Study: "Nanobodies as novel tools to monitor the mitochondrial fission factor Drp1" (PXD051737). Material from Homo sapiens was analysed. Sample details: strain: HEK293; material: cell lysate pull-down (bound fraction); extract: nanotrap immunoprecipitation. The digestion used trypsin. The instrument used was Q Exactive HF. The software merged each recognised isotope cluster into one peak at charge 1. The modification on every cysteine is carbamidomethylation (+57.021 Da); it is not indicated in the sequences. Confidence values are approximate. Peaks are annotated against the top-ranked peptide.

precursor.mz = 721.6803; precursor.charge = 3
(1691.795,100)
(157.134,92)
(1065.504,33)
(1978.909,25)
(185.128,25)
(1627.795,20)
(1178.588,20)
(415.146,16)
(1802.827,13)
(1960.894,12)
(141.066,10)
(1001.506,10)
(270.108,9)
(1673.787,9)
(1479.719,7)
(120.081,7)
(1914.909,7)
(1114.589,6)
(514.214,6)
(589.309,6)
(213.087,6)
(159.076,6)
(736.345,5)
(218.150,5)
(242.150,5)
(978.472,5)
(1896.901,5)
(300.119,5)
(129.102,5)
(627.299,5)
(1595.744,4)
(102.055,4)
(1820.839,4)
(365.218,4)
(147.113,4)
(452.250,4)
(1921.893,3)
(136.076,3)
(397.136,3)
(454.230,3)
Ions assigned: 147.11 y1 +K | 218.15 y2 +A | 365.22 y3 +F | 452.25 y4 +S | 589.31 y5 +H | 736.35 y6 +M(ox) | 978.47 y8 +EI | 1065.50 y9 +S | 1178.59 y10 +L | 1479.72 y13 +SDV | 1691.80 y15 +PD | 1820.84 y16 +E | 1921.89 y17 +T | 1978.91 y18 +G | 185.13 b2 +AI | 242.15 b3 +G | 129.10 y1-H2O | 1001.51 y9-CH4SO | 1114.59 y10-CH4SO | 1627.80 y15-CH4SO | 1673.79 y15-H2O | 1802.83 y16-H2O | 1914.91 y18-CH4SO | 1960.89 y18-H2O | 454.23 b5-H2O | 157.13 a2 | 141.07 int. GT-H2O | 159.08 int. GT | 213.09 int. PD | 300.12 int. PDS | 415.15 int. PDSD | 514.21 int. PDSDV | 627.30 int. PDSDVL | 102.06 immonium E | 120.08 immonium F
Candidate sequences:
#1 AIGTEPDSDVLSEIM(ox)HSFAK, probability 0.99
Monoisotopic mass: 2162.0202 Da | Mass error: -0.5 ppm | Intensity explained: 95% | Bond coverage: 14 of 19 | Protein: Importin-5 (IPO5, O00410) | Position in protein: 756-775 | Species: Homo sapiens | Neutral mass: 2162.019 Da